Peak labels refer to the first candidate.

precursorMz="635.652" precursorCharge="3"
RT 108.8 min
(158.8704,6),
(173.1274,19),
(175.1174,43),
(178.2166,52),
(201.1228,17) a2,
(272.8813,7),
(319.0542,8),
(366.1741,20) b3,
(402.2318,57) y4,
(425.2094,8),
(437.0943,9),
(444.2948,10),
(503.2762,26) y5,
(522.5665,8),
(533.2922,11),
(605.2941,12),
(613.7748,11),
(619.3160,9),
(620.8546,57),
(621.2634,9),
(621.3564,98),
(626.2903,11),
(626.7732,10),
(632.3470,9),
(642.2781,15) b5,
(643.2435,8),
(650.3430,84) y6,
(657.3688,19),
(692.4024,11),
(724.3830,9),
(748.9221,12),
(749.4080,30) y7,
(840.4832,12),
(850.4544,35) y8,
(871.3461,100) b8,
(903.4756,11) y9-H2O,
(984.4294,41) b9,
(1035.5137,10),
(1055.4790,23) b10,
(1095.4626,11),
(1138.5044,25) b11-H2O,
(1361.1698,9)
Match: DIHFEGGDIATVFTPSAK [0.99]
Modified residues: none
Elemental formula: C86H129N21O28
Intensity explained: 49%
Neutral mass: 1903.934 Da
Residues the ladder does not order: D1-H3, F4-E5, G6-D8, P15-K18

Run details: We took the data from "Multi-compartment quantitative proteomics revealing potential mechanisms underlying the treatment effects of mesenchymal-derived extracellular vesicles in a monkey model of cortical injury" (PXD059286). The sample material stems from Macaca mulatta. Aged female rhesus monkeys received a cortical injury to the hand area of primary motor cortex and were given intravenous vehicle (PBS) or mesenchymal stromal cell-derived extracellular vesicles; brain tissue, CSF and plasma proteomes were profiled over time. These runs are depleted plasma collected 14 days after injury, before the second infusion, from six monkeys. Experimental condition: material: depleted plasma; health: cortical injury of primary motor cortex; time: 14 days after injury (before second infusion). The peptides result from digestion with trypsin. Mass spectrometer Orbitrap Fusion Lumos, fragmentation HCD.